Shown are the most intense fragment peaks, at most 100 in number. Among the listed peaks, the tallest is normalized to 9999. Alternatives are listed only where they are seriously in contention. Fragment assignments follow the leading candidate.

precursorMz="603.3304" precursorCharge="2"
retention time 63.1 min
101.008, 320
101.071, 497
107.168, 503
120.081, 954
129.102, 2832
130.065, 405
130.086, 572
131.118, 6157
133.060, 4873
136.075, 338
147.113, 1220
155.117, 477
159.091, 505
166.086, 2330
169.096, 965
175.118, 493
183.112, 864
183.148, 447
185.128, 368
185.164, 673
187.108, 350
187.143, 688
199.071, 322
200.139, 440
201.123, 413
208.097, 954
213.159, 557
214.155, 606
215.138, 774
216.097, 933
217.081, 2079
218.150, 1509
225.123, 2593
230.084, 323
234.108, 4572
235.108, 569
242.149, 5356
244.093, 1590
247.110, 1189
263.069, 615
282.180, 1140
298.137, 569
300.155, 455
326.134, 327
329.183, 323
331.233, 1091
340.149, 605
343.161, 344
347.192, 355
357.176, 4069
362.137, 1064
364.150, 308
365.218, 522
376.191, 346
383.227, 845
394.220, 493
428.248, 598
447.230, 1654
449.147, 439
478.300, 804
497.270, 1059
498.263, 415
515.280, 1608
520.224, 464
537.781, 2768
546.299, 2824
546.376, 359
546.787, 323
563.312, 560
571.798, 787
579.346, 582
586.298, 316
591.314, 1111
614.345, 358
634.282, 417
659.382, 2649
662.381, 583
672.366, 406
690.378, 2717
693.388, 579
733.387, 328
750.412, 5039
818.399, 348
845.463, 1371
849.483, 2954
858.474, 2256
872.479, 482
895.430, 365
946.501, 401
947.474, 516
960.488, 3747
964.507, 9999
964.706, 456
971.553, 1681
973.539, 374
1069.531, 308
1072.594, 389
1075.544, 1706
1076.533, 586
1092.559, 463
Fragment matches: imm. Q 101.071; imm. F 120.081; y1-H2O+ 129.102; y1-NH3+ 130.086; y1+ 147.113; y2-H2O+ 200.139; y2-NH3+ 201.123; a2+ 214.155; y2+ 218.150; b2-NH3+ 225.123; b2+ 242.149; a3+ 329.183; y3+ 331.233; b3-NH3+ 340.149; int QDV 343.161; b3+ 357.176; y4+ 478.300; y10-H2O++ 537.781; y10++ 546.787; y5+ 579.346; y6+ 693.388; y7-NH3+ 733.387; y7+ 750.412; y8+ 849.483; y9-H2O+ 946.501; y9-NH3+ 947.474; y9+ 964.507; y10-NH3+ 1075.544; y10+ 1092.559
Top hit: LQDVGNTFLAK (99%)
Mods: none
Molecular formula: C54H88N14O17
Calculated mass: 1204.6452 Da
Error: +0.9 ppm
Intensity explained: 40%
Bonds covered: 10 of 10
Neutral mass: 1204.646 Da
Residues the ladder does not order: none

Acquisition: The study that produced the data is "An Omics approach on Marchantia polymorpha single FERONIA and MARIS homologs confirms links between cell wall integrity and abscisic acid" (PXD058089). This sample is of Marchantia polymorpha origin. Recorded for this sample: run type: fraction series; material: thallus with rhizoids; pooled conditions: Tak-1, Tak-2, Mpfer-1, Mpmri-1; extract: strong cation exchange fractionation; fraction: SCX fraction 6. Protein digestion was performed with trypsin. Mass spectrometer Q Exactive Plus, fragmentation HCD.